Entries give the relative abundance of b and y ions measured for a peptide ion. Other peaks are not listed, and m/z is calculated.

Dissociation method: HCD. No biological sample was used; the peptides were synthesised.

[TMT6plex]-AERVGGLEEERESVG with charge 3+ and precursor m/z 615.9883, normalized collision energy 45
BEGIN PEAKS
175.108 0.25 <y2>
293.679 0.58 <b3²⁺>
301.207 0.72 <b1>
400.235 0.22 <b6²⁺>
430.250 0.87 <b2>
456.777 0.42 <b7²⁺>
521.298 0.97 <b8²⁺>
547.283 0.55 <y5>
585.819 1.00 <b9²⁺>
650.341 0.55 <b10²⁺>
676.326 0.68 <y6>
708.857 0.12 <y13²⁺>
805.369 0.50 <y7>
934.411 0.42 <y8>
1047.495 0.08 <y9>
1104.517 0.15 <y10>
1161.538 0.45 <y11>
1260.607 0.17 <y12>
END PEAKS

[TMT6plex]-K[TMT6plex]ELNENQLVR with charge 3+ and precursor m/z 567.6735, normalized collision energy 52
BEGIN PEAKS
175.119 1.00 <y1>
274.187 0.14 <y2>
294.218 0.16 <b1²⁺>
358.739 0.58 <b2²⁺>
387.271 0.08 <y3>
415.281 0.30 <b3²⁺>
472.302 0.50 <b4²⁺>
515.330 0.08 <y4>
536.824 0.24 <b5²⁺>
587.428 0.06 <b1>
593.845 0.13 <b6²⁺>
629.373 0.12 <y5>
716.471 0.09 <b2>
758.416 0.04 <y6>
829.555 0.03 <b3>
872.458 0.03 <y7>
943.598 0.03 <b4>
985.543 0.04 <y8>
1114.585 0.04 <y9>
END PEAKS

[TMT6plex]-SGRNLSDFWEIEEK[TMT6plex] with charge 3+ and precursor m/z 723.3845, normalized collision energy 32
BEGIN PEAKS
265.666 0.02 <b3²⁺>
317.202 0.01 <b1>
322.688 0.02 <b4²⁺>
374.224 0.02 <b2>
376.276 0.25 <y1>
379.230 0.02 <b5²⁺>
422.746 0.02 <b6²⁺>
480.259 1.00 <b7²⁺>
505.318 0.27 <y2>
530.325 0.02 <b3>
553.793 0.14 <b8²⁺>
634.361 0.43 <y3>
644.368 0.02 <b4>
646.833 0.18 <b9²⁺>
711.354 0.56 <b10²⁺>
747.445 0.35 <y4>
767.896 0.19 <b11²⁺>
832.418 0.13 <b12²⁺>
876.488 0.17 <y5>
896.939 0.07 <b13²⁺>
897.965 0.04 <y12²⁺>
959.511 0.07 <b7>
1062.567 0.07 <y6>
1106.579 0.06 <b8>
1209.635 0.31 <y7>
1292.658 0.04 <b9>
1421.701 0.05 <b10>
END PEAKS

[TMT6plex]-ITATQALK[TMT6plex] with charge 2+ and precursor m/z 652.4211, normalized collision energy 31
BEGIN PEAKS
343.254 0.79 <b1>
376.276 0.48 <y1>
444.302 0.33 <b2>
489.360 0.30 <y2>
515.339 0.28 <b3>
560.397 0.31 <y3>
616.387 0.26 <b4>
688.456 0.27 <y4>
744.445 0.24 <b5>
789.503 0.36 <y5>
815.482 0.32 <b6>
860.540 0.33 <y6>
928.567 0.30 <b7>
961.588 1.00 <y7>
END PEAKS

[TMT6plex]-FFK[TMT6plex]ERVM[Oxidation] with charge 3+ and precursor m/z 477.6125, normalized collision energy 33
BEGIN PEAKS
166.053 0.60 <y1>
265.122 0.20 <y2>
377.239 0.25 <b1>
421.223 0.10 <y3>
441.286 0.95 <b3²⁺>
454.265 0.10 <y5²⁺>
505.807 1.00 <b4²⁺>
524.307 0.05 <b2>
527.799 0.20 <y6²⁺>
583.858 0.10 <b5²⁺>
633.392 0.10 <b6²⁺>
END PEAKS

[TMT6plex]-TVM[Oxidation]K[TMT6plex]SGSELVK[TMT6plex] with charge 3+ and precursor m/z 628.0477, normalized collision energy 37
BEGIN PEAKS
331.218 0.64 <b1>
376.276 1.00 <y1>
430.286 0.36 <b2>
467.793 0.07 <b4²⁺>
475.344 0.50 <y2>
511.309 0.07 <b5²⁺>
539.820 0.07 <b6²⁺>
583.336 0.07 <b7²⁺>
588.428 0.57 <y3>
647.857 0.36 <b8²⁺>
653.411 0.36 <y8²⁺>
704.400 0.29 <b9²⁺>
717.471 0.29 <y4>
726.928 0.07 <y9²⁺>
753.934 0.21 <b10²⁺>
776.463 0.14 <y10²⁺>
804.503 0.21 <y5>
861.524 0.43 <y6>
948.556 0.43 <y7>
1506.860 0.21 <b10>
END PEAKS

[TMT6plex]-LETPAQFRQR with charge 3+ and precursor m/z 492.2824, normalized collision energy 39
BEGIN PEAKS
175.119 0.41 <y1>
230.143 0.01 <y3²⁺>
303.178 0.16 <y2>
303.677 0.04 <y4²⁺>
343.254 0.22 <b1>
367.706 0.04 <y5²⁺>
403.225 0.02 <y6²⁺>
451.751 0.27 <y7²⁺>
459.279 0.02 <y3>
472.297 0.61 <b2>
502.275 0.32 <y8²⁺>
566.797 0.16 <y9²⁺>
573.345 1.00 <b3>
586.835 0.17 <b8²⁺>
606.347 0.04 <y4>
650.864 0.15 <b9²⁺>
670.397 0.01 <b4>
734.406 0.04 <y5>
741.434 0.16 <b5>
805.443 0.02 <y6>
869.493 0.06 <b6>
902.495 0.08 <y7>
1003.543 0.02 <y8>
1132.586 0.01 <y9>
END PEAKS

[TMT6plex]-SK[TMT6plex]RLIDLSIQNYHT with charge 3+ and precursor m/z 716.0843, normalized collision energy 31
BEGIN PEAKS
120.066 0.01 <y1>
257.124 0.47 <y2>
415.784 0.04 <b3²⁺>
420.188 0.04 <y3>
528.868 0.03 <b5²⁺>
534.231 0.04 <y4>
586.382 0.53 <b6²⁺>
642.924 0.04 <b7²⁺>
686.440 0.19 <b8²⁺>
742.982 0.17 <b9²⁺>
807.011 0.38 <b10²⁺>
864.033 1.00 <b11²⁺>
945.564 0.55 <b12²⁺>
975.489 0.04 <y8>
END PEAKS

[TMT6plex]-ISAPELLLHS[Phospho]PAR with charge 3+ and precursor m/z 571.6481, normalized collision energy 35
BEGIN PEAKS
175.119 0.28 <y1>
246.156 0.02 <y2>
324.137 0.39 <y5²⁺>
343.209 0.51 <y3>
343.254 0.11 <b1>
380.679 0.19 <y6²⁺>
430.286 0.10 <b2>
437.221 0.10 <y7²⁺>
493.763 0.05 <y8²⁺>
501.323 0.62 <b3>
510.207 0.13 <y4>
602.369 0.04 <b9²⁺>
606.810 0.03 <y10²⁺>
647.266 0.13 <y5>
685.868 0.06 <b10²⁺>
727.419 1.00 <b5>
760.350 0.17 <y6>
769.913 0.02 <b12²⁺>
840.503 0.65 <b6>
873.434 0.06 <y7>
953.587 0.29 <b7>
1066.671 0.15 <b8>
END PEAKS

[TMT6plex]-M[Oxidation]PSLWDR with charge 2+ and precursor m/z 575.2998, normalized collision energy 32
BEGIN PEAKS
175.119 1.00 <y1>
290.146 0.03 <y2>
377.206 0.23 <b1>
476.225 0.03 <y3>
561.290 0.03 <b3>
589.309 0.04 <y4>
674.374 0.13 <b4>
676.341 0.01 <y5>
773.394 0.52 <y6>
860.454 0.04 <b5>
975.481 0.13 <b6>
END PEAKS

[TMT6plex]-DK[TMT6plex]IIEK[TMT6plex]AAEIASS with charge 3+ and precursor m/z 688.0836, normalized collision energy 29
BEGIN PEAKS
106.050 0.06 <y1>
193.082 0.56 <y2>
264.119 0.12 <y3>
345.197 0.31 <b1>
351.731 0.12 <b2²⁺>
377.203 0.06 <y4>
408.273 0.37 <b3²⁺>
464.815 0.37 <b4²⁺>
529.337 0.31 <b5²⁺>
707.965 0.25 <b6²⁺>
743.484 0.25 <b7²⁺>
779.003 0.31 <b8²⁺>
843.524 1.00 <b9²⁺>
859.527 0.19 <y12²⁺>
900.066 0.62 <b10²⁺>
935.584 0.56 <b11²⁺>
1005.578 0.06 <y8>
END PEAKS